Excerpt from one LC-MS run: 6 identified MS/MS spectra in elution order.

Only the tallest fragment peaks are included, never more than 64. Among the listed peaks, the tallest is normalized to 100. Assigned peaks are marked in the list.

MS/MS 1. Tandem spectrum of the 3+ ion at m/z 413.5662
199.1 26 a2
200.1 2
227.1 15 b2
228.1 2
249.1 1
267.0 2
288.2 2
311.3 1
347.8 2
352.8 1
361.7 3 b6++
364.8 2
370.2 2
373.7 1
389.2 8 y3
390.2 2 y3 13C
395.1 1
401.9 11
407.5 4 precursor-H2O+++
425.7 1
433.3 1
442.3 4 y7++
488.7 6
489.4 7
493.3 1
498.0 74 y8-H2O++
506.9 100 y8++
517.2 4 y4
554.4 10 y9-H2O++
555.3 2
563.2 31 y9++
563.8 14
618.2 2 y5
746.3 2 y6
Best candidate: IIEHQTQTLR - 99%
Precursor error: -0.9 ppm | Intensity explained: 82% | Precursor neutral mass: 1237.677 Da

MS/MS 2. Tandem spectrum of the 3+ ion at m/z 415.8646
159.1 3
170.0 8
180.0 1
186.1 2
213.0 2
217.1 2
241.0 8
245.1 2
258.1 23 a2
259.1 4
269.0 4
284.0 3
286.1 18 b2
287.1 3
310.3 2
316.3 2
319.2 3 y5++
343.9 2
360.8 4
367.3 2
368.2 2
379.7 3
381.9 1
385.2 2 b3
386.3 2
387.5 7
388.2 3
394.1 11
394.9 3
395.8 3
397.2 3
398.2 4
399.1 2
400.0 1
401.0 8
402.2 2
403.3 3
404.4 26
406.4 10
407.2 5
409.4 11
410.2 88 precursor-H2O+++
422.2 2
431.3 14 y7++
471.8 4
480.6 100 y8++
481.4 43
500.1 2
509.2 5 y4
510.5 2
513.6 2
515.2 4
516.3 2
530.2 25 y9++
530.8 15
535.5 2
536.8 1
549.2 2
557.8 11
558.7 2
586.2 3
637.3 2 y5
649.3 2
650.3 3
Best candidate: WVVSHQSC(cam)SR - 99%
Precursor error: -0.1 ppm | Intensity explained: 51% | Precursor neutral mass: 1244.572 Da

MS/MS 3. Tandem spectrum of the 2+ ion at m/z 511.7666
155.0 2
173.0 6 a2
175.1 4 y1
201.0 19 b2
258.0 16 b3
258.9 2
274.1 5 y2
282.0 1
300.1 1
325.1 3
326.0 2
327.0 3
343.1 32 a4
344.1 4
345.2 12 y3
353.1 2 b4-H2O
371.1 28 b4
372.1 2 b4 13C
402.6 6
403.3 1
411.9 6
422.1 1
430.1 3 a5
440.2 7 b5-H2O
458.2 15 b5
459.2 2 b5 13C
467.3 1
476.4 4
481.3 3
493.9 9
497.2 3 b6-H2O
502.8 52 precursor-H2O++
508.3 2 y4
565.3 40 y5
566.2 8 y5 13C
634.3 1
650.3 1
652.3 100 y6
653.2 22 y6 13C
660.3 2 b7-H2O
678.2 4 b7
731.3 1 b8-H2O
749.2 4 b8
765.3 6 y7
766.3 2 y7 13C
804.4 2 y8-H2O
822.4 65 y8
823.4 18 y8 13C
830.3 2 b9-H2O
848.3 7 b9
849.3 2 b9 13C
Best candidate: AEGLSGYAVR - 99%
Precursor error: -0.6 ppm | Intensity explained: 91% | Precursor neutral mass: 1021.519 Da

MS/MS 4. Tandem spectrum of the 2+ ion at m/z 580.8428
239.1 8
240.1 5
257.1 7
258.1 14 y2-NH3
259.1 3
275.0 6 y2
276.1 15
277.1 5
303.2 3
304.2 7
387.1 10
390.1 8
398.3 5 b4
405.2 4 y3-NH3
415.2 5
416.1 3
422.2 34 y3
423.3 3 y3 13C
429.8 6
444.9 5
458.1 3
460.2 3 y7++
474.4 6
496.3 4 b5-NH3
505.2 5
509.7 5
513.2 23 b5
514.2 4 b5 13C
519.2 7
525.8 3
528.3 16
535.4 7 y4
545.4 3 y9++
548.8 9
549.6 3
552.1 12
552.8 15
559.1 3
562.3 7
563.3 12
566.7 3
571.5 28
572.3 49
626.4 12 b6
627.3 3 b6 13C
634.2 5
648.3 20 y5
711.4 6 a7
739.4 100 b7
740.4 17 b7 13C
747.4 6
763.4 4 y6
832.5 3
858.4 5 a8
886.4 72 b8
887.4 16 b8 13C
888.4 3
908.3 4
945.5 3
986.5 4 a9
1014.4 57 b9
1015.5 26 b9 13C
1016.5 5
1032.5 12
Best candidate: AAVRDLIFQK - 99%
Precursor error: -0.3 ppm | Intensity explained: 59% | Precursor neutral mass: 1159.671 Da

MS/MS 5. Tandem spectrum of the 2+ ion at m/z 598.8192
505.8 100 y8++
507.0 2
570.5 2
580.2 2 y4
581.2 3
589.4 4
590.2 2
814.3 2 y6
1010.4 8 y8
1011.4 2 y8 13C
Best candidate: SVPVSFYEIR - 90%
Precursor error: +0.1 ppm | Intensity explained: 90% | Precursor neutral mass: 1195.624 Da

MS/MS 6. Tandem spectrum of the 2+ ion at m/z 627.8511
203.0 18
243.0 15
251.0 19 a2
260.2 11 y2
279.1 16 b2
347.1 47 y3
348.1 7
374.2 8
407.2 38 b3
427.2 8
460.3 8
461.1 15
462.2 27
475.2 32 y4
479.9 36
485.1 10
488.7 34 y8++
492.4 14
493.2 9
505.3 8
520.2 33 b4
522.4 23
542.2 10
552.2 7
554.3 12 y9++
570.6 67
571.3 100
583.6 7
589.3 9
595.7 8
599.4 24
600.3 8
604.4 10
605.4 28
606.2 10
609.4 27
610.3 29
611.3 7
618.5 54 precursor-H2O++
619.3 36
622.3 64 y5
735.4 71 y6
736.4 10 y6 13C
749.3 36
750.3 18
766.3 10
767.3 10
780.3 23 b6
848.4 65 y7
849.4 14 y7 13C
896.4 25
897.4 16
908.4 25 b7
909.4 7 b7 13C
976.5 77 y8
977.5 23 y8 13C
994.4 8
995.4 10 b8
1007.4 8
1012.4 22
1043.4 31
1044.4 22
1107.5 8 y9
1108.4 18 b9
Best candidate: FMQLLFQSLK - 99%
Precursor error: +2.7 ppm | Intensity explained: 47% | Precursor neutral mass: 1253.688 Da

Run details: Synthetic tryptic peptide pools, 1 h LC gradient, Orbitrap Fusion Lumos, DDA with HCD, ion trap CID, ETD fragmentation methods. The sample: run type: standard; material: synthetic tryptic peptide pool. The spectra were recorded with CID fragmentation. Fragments were measured at unit resolution, so match them within 0.5 m/z. The peptides are synthetic standards.